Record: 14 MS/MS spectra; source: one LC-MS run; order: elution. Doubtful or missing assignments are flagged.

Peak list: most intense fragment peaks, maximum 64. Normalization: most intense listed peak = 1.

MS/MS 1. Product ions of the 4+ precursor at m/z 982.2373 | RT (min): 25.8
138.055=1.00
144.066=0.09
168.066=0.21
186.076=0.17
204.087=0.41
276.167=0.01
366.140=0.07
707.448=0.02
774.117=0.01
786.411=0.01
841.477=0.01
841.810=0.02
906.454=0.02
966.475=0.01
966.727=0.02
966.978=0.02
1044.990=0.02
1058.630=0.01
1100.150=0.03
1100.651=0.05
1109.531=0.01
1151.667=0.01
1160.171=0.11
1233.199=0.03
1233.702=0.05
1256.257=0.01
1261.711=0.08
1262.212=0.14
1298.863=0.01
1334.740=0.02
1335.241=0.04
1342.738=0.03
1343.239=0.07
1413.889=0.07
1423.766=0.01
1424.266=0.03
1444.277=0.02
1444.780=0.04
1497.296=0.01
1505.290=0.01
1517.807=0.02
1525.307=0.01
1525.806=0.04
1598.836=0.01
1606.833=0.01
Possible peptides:
- (+304.21)-K(+304.21)K(+304.21)EDALN(+1809.67)ETR | 90%
Cleavages seen: 3 of 9 | Precursor neutral mass: 3924.920 Da | Residues the ladder does not order: K1-E3, A5-E8, T9-R10
Annotated peaks: {"138.06": "HexNAc fragment", "144.07": "HexNAc fragment", "168.07": "HexNAc-2H2O", "186.08": "HexNAc-H2O", "204.09": "HexNAc", "276.17": "y2", "366.14": "HexHexNAc", "707.45": "b4 2+", "841.48": "Y2 3+", "841.81": "Y2 3+ isotope", "1058.63": "Y0 2+", "1160.17": "Y1 2+", "1233.20": "Y1+Fuc 2+", "1233.70": "Y1+Fuc 2+ isotope", "1261.71": "Y2 2+", "1262.21": "Y2 2+ isotope", "1298.86": "b3", "1334.74": "Y2+Fuc 2+", "1335.24": "Y2+Fuc 2+ isotope", "1342.74": "Y3 2+", "1343.24": "Y3 2+ isotope", "1413.89": "b4", "1423.77": "Y4 2+", "1424.27": "Y4 2+ isotope"}

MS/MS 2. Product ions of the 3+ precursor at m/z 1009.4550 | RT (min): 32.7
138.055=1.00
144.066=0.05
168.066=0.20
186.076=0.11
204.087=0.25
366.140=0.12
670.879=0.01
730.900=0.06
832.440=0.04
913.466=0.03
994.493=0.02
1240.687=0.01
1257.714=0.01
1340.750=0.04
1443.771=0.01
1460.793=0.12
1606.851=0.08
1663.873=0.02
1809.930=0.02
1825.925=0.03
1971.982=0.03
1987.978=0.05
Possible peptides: no peptide assigned
Precursor neutral mass: 3025.343 Da

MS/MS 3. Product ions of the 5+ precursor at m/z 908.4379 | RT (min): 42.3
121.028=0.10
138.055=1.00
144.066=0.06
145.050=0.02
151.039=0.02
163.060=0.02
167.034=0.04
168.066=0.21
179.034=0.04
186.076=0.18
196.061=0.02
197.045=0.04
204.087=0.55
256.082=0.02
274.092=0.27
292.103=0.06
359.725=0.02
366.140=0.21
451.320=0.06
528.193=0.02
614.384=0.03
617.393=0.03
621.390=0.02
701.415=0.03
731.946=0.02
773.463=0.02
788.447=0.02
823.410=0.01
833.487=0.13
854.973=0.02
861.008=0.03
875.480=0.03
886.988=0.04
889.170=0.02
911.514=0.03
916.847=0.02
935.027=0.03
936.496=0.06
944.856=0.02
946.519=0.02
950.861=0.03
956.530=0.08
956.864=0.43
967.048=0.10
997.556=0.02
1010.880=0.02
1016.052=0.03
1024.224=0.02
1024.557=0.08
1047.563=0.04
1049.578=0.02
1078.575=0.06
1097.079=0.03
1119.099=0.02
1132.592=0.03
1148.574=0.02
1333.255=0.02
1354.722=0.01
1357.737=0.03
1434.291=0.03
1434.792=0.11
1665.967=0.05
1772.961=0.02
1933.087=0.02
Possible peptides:
- (+304.21)-N(+1872.65)NSIPDK(+304.21)QITASSSYK(+304.21) | 90%
Cleavages seen: 9 of 15 | Precursor neutral mass: 4537.153 Da | Residues the ladder does not order: N1-I4, P5-D6, K7-I9
Annotated peaks: {"138.06": "HexNAc fragment", "144.07": "HexNAc fragment", "168.07": "HexNAc-2H2O", "186.08": "HexNAc-H2O", "204.09": "HexNAc", "274.09": "NeuAc-H2O", "292.10": "NeuAc", "366.14": "HexHexNAc", "451.32": "y1", "528.19": "Hex2HexNAc", "614.38": "y2", "701.42": "y3", "788.45": "y4", "861.01": "y10 2+", "875.48": "y5", "889.17": "Y0 3+", "946.52": "y6", "956.86": "Y1 3+", "967.05": "y12 2+", "1024.56": "Y2 3+", "1047.56": "y7", "1078.58": "Y3 3+", "1132.59": "Y4 3+", "1333.26": "Y0 2+", "1434.79": "Y1 2+", "1933.09": "y12"}

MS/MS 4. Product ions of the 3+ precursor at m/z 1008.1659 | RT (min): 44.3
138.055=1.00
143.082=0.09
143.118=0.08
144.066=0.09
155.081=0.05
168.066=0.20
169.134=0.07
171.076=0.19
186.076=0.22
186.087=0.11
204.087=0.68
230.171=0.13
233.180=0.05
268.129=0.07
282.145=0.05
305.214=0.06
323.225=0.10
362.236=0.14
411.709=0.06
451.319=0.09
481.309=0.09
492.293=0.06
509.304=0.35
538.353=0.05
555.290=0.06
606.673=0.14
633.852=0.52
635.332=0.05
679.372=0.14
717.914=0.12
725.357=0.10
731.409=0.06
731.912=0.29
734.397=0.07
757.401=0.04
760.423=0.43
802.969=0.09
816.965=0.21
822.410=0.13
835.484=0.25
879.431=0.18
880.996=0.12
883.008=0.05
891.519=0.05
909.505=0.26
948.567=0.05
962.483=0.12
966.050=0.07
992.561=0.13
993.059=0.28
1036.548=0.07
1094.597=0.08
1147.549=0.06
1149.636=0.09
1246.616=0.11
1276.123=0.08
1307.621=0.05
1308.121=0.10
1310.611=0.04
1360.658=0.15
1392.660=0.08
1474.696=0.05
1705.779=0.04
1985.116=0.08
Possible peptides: none found
Precursor neutral mass: 3021.476 Da

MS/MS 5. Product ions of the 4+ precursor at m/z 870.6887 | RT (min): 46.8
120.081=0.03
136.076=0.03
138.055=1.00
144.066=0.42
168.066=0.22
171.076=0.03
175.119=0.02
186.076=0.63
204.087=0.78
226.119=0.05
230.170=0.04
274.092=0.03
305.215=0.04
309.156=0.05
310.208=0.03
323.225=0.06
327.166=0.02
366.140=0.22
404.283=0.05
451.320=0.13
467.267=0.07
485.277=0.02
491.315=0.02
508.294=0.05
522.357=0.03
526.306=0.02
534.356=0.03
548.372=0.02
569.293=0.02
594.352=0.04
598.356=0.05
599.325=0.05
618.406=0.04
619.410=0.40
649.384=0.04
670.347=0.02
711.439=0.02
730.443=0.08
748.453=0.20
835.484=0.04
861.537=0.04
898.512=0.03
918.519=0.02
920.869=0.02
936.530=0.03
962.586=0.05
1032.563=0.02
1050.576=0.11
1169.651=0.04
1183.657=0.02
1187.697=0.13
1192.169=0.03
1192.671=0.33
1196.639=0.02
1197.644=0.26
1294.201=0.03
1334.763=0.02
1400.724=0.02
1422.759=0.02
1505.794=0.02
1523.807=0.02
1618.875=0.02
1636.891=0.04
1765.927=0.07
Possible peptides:
- (+304.21)-VSGTVSTNFPQTIEPAK(+304.21) plus O-linked sugar of composition HexNAc3Hex3 (+1095.397 Da), site not determined | 90%
Precursor neutral mass: 3478.726 Da
Annotated peaks: {"120.08": "F immonium", "138.06": "HexNAc fragment", "144.07": "HexNAc fragment", "168.07": "HexNAc-2H2O", "186.08": "HexNAc-H2O", "204.09": "HexNAc", "226.12": "internal-PQ", "305.22": "whole tag", "309.16": "internal-PQT-H2O", "310.21": "y3 2+", "327.17": "internal-PQT", "366.14": "HexHexNAc", "404.28": "b1", "451.32": "y1", "491.32": "b2", "522.36": "y2", "569.29": "internal-PQTIE", "594.35": "y8 2+", "619.41": "y3", "649.38": "b4", "730.44": "b5-H2O", "748.45": "b5", "835.48": "b6", "861.54": "y5", "918.52": "b7-H2O", "936.53": "b7", "962.59": "y6", "1032.56": "b8-H2O", "1050.58": "b8", "1169.65": "a9", "1187.70": "y8", "1192.67": "Y0 2+", "1197.64": "b9", "1294.20": "Y1 2+", "1334.76": "y9", "1422.76": "b11", "1505.79": "b12-H2O", "1523.81": "b12", "1618.88": "b13-H2O", "1636.89": "b13", "1765.93": "b14"}

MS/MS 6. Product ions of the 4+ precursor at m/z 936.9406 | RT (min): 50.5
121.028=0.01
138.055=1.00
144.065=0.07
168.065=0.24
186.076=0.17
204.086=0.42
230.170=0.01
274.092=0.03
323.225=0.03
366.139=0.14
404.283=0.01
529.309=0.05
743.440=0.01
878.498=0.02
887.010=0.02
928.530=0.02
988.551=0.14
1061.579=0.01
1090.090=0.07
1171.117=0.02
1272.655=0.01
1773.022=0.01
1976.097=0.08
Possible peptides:
- (+304.21)-VEAAQN(+1971.72)LTLPGSLR | 90%
Cleavages seen: 3 of 13 | Precursor neutral mass: 3743.733 Da | Residues the ladder does not order: E2-L7, T8-L9, P10-R14
Annotated peaks: {"138.06": "HexNAc fragment", "144.07": "HexNAc fragment", "168.07": "HexNAc-2H2O", "186.08": "HexNAc-H2O", "204.09": "HexNAc", "366.14": "HexHexNAc", "404.28": "b1", "529.31": "y5", "743.44": "y7", "887.01": "Y0 2+", "988.55": "Y1 2+", "1061.58": "Y1+Fuc 2+", "1090.09": "Y2 2+", "1171.12": "Y3 2+", "1773.02": "Y0", "1976.10": "Y1"}

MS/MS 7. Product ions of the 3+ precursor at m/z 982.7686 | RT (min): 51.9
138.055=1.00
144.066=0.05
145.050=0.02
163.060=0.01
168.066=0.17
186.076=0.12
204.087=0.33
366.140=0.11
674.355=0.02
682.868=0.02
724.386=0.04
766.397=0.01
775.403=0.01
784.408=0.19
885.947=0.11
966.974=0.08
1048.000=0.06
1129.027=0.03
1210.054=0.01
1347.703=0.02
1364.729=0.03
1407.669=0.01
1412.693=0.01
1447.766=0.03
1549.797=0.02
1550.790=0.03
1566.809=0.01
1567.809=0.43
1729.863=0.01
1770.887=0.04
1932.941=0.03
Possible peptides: no confident match
Precursor neutral mass: 2945.284 Da

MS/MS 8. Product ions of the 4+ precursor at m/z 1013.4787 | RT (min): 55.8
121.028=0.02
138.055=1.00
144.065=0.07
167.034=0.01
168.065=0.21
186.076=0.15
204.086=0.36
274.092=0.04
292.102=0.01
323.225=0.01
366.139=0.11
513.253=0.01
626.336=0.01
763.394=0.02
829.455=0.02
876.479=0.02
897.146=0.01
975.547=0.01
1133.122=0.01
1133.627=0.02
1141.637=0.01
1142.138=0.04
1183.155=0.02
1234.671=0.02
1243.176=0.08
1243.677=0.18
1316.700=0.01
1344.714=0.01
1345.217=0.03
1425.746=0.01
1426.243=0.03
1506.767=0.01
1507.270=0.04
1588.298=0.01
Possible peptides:
- (+304.21)-NSFNISNLLVLHLSHNR plus an N-glycan near 1769 Da; its composition is open | 90%
Precursor neutral mass: 4049.886 Da
Annotated peaks: {"138.06": "HexNAc fragment", "144.07": "HexNAc fragment", "168.07": "HexNAc-2H2O", "186.08": "HexNAc-H2O", "204.09": "HexNAc", "366.14": "HexHexNAc", "513.25": "y4", "626.34": "y5", "763.39": "y6", "876.48": "y7", "975.55": "y8", "1141.64": "Y0 2+", "1142.14": "Y0 2+ isotope", "1243.18": "Y1 2+", "1243.68": "Y1 2+ isotope", "1344.71": "Y2 2+", "1345.22": "Y2 2+ isotope", "1425.75": "Y3 2+", "1426.24": "Y3 2+ isotope", "1506.77": "Y4 2+", "1507.27": "Y4 2+ isotope"}

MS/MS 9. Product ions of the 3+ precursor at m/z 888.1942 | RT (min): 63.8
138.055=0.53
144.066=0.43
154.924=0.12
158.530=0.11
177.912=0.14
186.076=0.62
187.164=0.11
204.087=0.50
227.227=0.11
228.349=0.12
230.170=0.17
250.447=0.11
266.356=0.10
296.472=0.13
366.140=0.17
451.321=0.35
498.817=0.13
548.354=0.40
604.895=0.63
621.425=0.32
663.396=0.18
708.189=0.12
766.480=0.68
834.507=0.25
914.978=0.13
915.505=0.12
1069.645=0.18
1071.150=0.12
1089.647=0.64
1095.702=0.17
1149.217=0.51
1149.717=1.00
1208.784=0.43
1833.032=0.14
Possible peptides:
- (+304.21)-K(+304.21)SATVIPEIEGIK(+304.21) plus O-linked sugar of composition HexNAc1Hex1 (+365.132 Da), site not determined | 90%
Precursor neutral mass: 2661.561 Da
Annotated peaks: {"138.06": "HexNAc fragment", "144.07": "HexNAc fragment", "186.08": "HexNAc-H2O", "204.09": "HexNAc", "366.14": "HexHexNAc", "451.32": "y1", "498.82": "b4 2+", "548.35": "b5 2+", "604.90": "b6 2+", "621.43": "y3", "766.48": "Y0 3+", "1089.65": "y7", "1095.70": "b5", "1149.22": "Y0 2+", "1149.72": "Y0 2+ isotope", "1208.78": "b6"}

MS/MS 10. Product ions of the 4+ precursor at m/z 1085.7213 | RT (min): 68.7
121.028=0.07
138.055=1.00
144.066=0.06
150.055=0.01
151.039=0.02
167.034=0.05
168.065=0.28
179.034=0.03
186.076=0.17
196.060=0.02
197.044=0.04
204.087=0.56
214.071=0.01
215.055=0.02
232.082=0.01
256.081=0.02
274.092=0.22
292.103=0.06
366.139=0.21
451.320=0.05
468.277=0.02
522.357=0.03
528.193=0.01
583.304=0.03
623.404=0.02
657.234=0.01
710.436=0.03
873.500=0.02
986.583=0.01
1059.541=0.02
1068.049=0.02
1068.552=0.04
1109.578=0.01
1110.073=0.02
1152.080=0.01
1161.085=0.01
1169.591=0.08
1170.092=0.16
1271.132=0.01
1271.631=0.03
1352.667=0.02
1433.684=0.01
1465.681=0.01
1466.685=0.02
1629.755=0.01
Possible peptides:
- (+304.21)-YDFN(+2204.77)SSMLYSTAK(+304.21) | 90%
Cleavages seen: 8 of 12 | Precursor neutral mass: 4338.856 Da | Residues the ladder does not order: F3-M7
Annotated peaks: {"138.06": "HexNAc fragment", "144.07": "HexNAc fragment", "168.07": "HexNAc-2H2O", "186.08": "HexNAc-H2O", "204.09": "HexNAc", "274.09": "NeuAc-H2O", "292.10": "NeuAc", "366.14": "HexHexNAc", "451.32": "y1", "468.28": "b1", "522.36": "y2", "528.19": "Hex2HexNAc", "583.30": "b2", "623.40": "y3", "657.23": "HexHexNAcNeuAc", "710.44": "y4", "873.50": "y5", "986.58": "y6", "1068.05": "Y0 2+", "1068.55": "Y0 2+ isotope", "1169.59": "Y1 2+", "1170.09": "Y1 2+ isotope", "1271.13": "Y2 2+", "1271.63": "Y2 2+ isotope"}

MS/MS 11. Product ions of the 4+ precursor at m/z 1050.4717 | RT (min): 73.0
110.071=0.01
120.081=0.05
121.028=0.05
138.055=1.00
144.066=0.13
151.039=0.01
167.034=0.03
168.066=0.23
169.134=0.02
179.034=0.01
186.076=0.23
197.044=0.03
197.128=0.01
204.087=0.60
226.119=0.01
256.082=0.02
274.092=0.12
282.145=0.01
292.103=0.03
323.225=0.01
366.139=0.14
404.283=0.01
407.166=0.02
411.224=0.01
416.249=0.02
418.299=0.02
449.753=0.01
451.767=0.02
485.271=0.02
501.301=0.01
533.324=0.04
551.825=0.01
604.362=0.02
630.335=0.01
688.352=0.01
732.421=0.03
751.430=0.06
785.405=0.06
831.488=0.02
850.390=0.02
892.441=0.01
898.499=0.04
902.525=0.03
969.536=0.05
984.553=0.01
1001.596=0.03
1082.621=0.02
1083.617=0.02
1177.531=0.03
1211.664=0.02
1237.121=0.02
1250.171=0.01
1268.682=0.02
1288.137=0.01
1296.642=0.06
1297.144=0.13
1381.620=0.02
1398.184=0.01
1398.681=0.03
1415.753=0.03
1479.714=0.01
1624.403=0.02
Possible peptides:
- (+304.21)-LDAFFALEGFPTEPNSSSR carrying about 1810 Da of N-glycan of unsettled composition | 90%
Precursor neutral mass: 4197.858 Da
Annotated peaks: {"120.08": "F immonium", "138.06": "HexNAc fragment", "144.07": "HexNAc fragment", "168.07": "HexNAc-2H2O", "186.08": "HexNAc-H2O", "204.09": "HexNAc", "366.14": "HexHexNAc", "418.30": "b1", "533.32": "b2", "604.36": "b3", "751.43": "b4", "898.50": "b5", "969.54": "b6", "1082.62": "b7", "1083.62": "b7 isotope", "1211.66": "b8", "1268.68": "b9", "1296.64": "Y1 2+", "1297.14": "Y1 2+ isotope", "1398.18": "Y2 2+", "1415.75": "b10"}

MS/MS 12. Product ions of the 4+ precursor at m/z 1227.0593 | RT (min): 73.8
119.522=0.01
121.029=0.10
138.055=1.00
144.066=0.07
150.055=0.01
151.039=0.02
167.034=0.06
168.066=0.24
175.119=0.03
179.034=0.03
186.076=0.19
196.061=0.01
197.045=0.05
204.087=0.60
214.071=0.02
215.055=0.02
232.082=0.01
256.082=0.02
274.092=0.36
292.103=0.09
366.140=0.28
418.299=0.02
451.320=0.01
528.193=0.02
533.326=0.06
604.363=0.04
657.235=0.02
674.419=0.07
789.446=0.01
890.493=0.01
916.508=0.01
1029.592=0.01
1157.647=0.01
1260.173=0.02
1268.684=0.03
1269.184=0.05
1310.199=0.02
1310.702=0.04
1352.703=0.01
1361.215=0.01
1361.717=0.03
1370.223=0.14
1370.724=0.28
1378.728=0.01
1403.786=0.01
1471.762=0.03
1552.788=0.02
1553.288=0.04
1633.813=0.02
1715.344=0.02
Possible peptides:
- (+304.21)-LDAPTNLQFVN(+2366.83)ETDSTVLVR at M+2 | 90%
Cleavages seen: 11 of 19 | Precursor neutral mass: 4904.208 Da (M+2 peak) | Residues the ladder does not order: P4-N6, F9-V10, N11-E12, S15-V19
Annotated peaks: {"138.06": "HexNAc fragment", "144.07": "HexNAc fragment", "168.07": "HexNAc-2H2O", "175.12": "y1", "186.08": "HexNAc-H2O", "204.09": "HexNAc", "274.09": "NeuAc-H2O", "292.10": "NeuAc", "366.14": "HexHexNAc", "418.30": "b1", "528.19": "Hex2HexNAc", "533.33": "b2", "604.36": "b3", "657.24": "HexHexNAcNeuAc", "674.42": "y6", "789.45": "y7", "890.49": "y8", "916.51": "b6", "1029.59": "b7", "1157.65": "b8", "1268.68": "Y0 2+", "1269.18": "Y0 2+ isotope", "1361.72": "y12-H2O", "1370.22": "Y1 2+", "1370.72": "Y1 2+ isotope", "1403.79": "b10", "1471.76": "Y2 2+", "1552.79": "Y3 2+", "1553.29": "Y3 2+ isotope", "1633.81": "Y4 2+"}

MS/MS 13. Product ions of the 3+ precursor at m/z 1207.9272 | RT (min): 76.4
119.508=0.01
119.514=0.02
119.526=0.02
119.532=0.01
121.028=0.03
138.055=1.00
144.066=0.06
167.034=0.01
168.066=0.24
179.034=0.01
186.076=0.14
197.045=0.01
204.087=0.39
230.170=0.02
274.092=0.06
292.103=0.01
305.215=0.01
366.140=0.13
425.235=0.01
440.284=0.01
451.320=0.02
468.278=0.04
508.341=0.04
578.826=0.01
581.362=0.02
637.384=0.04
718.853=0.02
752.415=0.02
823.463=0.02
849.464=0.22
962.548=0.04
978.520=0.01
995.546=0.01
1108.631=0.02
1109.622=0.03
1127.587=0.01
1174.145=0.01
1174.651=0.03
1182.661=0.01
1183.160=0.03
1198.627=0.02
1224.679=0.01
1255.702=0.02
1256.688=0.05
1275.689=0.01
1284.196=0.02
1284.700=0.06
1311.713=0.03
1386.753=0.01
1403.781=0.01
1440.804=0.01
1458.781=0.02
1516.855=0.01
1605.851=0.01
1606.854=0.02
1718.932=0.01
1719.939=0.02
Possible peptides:
- (+304.21)-YLGNATAIFFLPDEGK(+304.21) carrying about 1257 Da of N-glycan of unsettled composition | 90%
Precursor neutral mass: 3620.760 Da
Annotated peaks: {"138.06": "HexNAc fragment", "144.07": "HexNAc fragment", "168.07": "HexNAc-2H2O", "186.08": "HexNAc-H2O", "204.09": "HexNAc", "305.22": "whole tag", "366.14": "HexHexNAc", "425.24": "y5 2+", "440.28": "a1", "451.32": "y1", "468.28": "b1", "508.34": "y2", "581.36": "b2", "637.38": "y3", "823.46": "b5", "849.46": "y5", "962.55": "y6", "978.52": "b7-NH3", "995.55": "b7", "1108.63": "b8", "1109.62": "y7", "1182.66": "Y0 2+", "1183.16": "Y0 2+ isotope", "1255.70": "b9", "1256.69": "y8", "1284.20": "Y1 2+", "1440.80": "y10"}

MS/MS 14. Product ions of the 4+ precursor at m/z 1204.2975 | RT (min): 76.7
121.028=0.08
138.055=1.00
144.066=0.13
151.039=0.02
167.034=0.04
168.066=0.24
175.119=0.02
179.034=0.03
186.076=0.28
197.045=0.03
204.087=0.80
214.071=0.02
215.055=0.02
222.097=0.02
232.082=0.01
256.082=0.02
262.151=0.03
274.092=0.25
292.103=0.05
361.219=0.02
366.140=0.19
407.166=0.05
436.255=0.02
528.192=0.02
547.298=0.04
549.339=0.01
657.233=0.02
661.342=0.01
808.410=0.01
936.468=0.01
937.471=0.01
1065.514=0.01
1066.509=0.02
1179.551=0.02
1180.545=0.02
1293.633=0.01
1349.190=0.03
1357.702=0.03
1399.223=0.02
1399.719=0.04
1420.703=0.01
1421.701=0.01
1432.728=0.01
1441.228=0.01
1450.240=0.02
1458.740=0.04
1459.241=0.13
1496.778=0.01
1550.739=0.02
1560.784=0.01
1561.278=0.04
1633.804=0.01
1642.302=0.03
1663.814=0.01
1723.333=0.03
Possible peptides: unidentified
Precursor neutral mass: 4813.161 Da

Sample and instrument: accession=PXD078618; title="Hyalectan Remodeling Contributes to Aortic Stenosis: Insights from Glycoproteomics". Taxonomy: Homo sapiens. Glycoproteomic profiling of human aortic valve leaflets to study extracellular matrix and proteoglycan (hyalectan) remodeling in calcific aortic valve disease. Control valves from transplant donors were compared with noncalcified and calcified regions of diseased valves, multiplexed by TMTpro labelling with a pooled reference channel. Sample conditions: material: aortic valve leaflet; extract: guanidine HCl extract, glycopeptide enriched (HILIC-Z); multiplexed groups: control valve, noncalcified and calcified regions of diseased valve, pooled reference. The peptides come from proteins digested with trypsin. The measurements used Orbitrap Ascend as the mass spectrometer and HCD for fragmentation.